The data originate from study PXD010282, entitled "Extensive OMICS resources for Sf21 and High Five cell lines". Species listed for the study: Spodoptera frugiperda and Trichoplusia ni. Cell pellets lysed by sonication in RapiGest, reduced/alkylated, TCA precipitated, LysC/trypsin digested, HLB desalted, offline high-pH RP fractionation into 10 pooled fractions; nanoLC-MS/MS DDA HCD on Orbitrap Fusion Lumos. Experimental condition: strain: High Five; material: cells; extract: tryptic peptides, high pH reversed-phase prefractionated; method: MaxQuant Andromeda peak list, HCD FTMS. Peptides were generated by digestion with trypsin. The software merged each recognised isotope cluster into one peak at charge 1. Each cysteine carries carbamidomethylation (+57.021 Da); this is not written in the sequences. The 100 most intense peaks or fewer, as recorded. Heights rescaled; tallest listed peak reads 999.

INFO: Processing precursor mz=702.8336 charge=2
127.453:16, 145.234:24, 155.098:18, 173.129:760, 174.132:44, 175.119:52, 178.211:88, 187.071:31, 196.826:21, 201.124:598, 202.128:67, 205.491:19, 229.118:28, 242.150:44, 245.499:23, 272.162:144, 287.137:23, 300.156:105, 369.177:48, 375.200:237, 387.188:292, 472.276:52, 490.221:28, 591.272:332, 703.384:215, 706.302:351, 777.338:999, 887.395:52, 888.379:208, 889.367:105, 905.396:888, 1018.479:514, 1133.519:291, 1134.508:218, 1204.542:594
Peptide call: SLADLQADTDAER
P(correct): 99%
Alternative assignments: none close
Mods: none | Elemental formula: C56H93N17O25 | Precursor mass error: -0.1 ppm | Bonds covered: 10 of 12 | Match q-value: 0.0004 | From protein: Small ribosomal subunit protein eS1 (Q95V35) | Residues: 70-82 | Protein's organism: Spodoptera frugiperda
Identified fragments: 777.338 -> y7, 905.396 -> y8, 173.129 -> a2, 201.124 -> b2, 1204.542 -> y11, 1018.479 -> y9, 706.302 -> y6, 591.272 -> y5, 387.188 -> b4, 1133.519 -> y10, 375.200 -> y3, 888.379 -> y8-NH3, 272.162 -> b3, 300.156 -> internal LAD, 202.128 -> b2 13C, 175.119 -> y1, 887.395 -> y8-H2O, 369.177 -> b4-H2O, 174.132 -> a2 13C, 242.150 -> internal LQ, 187.071 -> internal AD, 490.221 -> y4, 229.118 -> internal DL, 287.137 -> y2-NH3